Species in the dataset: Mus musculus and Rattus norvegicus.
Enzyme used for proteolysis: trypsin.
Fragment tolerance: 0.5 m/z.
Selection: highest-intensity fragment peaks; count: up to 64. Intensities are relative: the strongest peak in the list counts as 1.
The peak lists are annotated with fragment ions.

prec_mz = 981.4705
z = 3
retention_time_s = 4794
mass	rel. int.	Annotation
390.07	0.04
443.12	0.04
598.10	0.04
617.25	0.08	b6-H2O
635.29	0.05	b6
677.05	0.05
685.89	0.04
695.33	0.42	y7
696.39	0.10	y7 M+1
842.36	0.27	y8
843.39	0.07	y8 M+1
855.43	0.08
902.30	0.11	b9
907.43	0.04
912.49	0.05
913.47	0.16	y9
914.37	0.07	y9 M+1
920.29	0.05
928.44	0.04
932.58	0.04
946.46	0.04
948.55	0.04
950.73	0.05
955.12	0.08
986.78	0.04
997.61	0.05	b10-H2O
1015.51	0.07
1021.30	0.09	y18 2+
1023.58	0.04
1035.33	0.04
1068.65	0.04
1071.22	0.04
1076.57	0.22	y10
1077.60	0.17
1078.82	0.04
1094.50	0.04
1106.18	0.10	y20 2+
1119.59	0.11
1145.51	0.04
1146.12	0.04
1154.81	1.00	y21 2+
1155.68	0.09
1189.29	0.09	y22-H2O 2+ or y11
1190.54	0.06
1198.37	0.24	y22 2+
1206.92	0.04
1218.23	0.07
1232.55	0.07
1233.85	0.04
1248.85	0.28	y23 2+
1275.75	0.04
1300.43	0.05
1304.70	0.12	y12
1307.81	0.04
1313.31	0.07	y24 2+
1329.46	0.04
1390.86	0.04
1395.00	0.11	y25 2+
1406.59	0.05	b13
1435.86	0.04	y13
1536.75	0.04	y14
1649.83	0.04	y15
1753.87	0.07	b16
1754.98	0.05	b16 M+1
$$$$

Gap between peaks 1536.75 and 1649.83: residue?
The separation is 113.08, consistent with leucine or isoleucine (L/I) at residue mass 113.08.

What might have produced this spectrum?
GPYETSPGLLDYLTMDIYAFPAGHASR (firm)

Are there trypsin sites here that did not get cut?
No, none.

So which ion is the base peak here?
mz=1154.81; ion=y21 2+; description=the last 21 residues (PGLLDYLTMDIYAFPAGHASR), charge 2+